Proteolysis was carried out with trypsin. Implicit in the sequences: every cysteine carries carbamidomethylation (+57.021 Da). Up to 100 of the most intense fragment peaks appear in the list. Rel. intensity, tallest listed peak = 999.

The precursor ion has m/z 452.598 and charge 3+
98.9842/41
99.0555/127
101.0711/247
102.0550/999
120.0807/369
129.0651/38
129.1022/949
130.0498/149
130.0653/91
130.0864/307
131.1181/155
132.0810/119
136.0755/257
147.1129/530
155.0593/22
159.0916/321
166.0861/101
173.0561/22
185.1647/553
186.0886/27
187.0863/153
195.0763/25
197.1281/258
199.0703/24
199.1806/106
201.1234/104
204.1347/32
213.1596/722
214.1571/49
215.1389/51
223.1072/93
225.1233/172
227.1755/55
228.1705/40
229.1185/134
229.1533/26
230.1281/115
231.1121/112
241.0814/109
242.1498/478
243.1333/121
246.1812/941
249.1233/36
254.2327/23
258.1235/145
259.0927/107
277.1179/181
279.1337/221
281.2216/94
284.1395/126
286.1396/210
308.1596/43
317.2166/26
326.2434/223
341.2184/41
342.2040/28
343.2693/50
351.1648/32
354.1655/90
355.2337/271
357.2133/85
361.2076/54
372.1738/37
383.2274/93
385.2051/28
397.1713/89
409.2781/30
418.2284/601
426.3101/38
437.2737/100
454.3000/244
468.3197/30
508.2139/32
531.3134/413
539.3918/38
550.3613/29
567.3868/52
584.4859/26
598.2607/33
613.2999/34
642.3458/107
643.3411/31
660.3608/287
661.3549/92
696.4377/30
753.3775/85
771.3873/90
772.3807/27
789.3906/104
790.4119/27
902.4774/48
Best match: VLLQLEEIGDVK [0.50]; alternatively VLIQLEEIGDVK [0.50]
These differ only by I and L, which have the same mass.
Fragment assignments under the best match: 101.0711 = imm. Q, 102.0550 = imm. E, 129.1022 = y1-H2O, 130.0864 = y1-NH3, 147.1129 = y1, 185.1647 = a2, 213.1596 = b2, 228.1705 = y2-H2O, 229.1533 = y2-NH3, 246.1812 = y2, 286.1396 = internal IGD, 326.2434 = b3, 354.1655 = internal LEE-H2O, 355.2337 = internal LLQ, 361.2076 = y3, 372.1738 = internal LEE, 385.2051 = internal IGDV, 418.2284 = y4, 426.3101 = a4, 437.2737 = b4-NH3, 454.3000 = b4, 468.3197 = internal LLQL, 531.3134 = y5, 539.3918 = a5, 550.3613 = b5-NH3, 567.3868 = b5, 642.3458 = y6-H2O, 643.3411 = y6-H2O isotope, 660.3608 = y6, 661.3549 = y6 isotope, 771.3873 = y7-H2O, 772.3807 = y7-H2O isotope, 789.3906 = y7, 902.4774 = y8